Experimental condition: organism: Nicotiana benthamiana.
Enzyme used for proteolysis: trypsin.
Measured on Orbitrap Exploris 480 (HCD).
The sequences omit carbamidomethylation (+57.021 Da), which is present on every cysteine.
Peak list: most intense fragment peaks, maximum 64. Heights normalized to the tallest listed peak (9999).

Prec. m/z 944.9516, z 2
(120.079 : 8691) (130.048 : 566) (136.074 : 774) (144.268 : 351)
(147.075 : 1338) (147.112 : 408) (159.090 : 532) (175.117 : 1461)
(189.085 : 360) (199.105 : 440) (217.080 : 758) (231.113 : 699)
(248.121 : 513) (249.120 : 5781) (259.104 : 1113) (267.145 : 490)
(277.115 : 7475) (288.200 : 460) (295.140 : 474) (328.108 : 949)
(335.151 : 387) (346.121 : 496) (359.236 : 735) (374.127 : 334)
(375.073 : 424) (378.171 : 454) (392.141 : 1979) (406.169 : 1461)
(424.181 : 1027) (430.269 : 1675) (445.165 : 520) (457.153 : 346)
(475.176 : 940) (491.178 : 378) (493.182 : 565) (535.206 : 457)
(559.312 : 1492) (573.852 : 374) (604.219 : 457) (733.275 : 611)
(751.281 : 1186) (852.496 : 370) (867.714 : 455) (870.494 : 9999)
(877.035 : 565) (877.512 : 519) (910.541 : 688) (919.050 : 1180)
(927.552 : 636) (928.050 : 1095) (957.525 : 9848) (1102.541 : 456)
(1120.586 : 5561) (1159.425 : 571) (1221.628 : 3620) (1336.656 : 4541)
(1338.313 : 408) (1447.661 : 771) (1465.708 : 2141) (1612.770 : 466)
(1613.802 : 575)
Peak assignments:
870.494: y8
957.525: y9
120.079: imm F
277.115: b2
249.120: a2
1120.586: y10
1336.656: y12
1221.628: y11
1465.708: y13
392.141: int FED
430.269: y4
559.312: y5
175.117: y1
406.169: b3-18
751.281: b6-18
259.104: b2-18
424.181: b3
328.108: int EDT-18
136.074: imm Y
217.080: int DT
359.236: y3
346.121: int EDT
267.145: int FF-28
295.140: int FF
1612.770: y14
288.200: y2
199.105: int PT
189.085: int DT-28
Proposed sequence: EFFEDTYSPTIEAALR
How sure: 0.99
Next best: none in contention
Modifications: none | Molecular formula: C86H125N19O29 | Calculated mass: 1887.8891 Da | Precursor error: -0.2 ppm | Backbone bonds with an ion: 12 of 15 | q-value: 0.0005 | Measured neutral mass: 1887.889 Da | Order taken from the database: E1-F2, P9-I11